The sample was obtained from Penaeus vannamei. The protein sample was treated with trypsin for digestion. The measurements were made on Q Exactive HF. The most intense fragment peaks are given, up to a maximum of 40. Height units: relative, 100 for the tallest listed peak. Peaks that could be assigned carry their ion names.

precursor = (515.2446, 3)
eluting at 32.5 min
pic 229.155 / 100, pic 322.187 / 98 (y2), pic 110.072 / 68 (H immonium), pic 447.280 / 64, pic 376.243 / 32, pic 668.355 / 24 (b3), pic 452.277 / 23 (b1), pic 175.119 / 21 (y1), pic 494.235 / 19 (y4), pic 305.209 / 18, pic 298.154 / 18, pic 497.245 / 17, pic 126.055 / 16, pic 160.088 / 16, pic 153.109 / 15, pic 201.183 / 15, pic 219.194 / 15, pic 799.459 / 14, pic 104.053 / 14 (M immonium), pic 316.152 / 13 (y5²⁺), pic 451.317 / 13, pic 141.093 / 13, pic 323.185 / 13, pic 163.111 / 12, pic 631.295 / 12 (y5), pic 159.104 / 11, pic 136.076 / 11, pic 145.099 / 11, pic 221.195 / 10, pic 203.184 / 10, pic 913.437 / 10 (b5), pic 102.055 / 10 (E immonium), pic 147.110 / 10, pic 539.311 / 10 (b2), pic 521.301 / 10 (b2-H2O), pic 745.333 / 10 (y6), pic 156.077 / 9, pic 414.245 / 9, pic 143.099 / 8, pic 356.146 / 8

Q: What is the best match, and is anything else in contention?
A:
- [iTRAQ8plex]-FSEMNHGDFR (confidence 99%)

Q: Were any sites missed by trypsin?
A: No site was missed.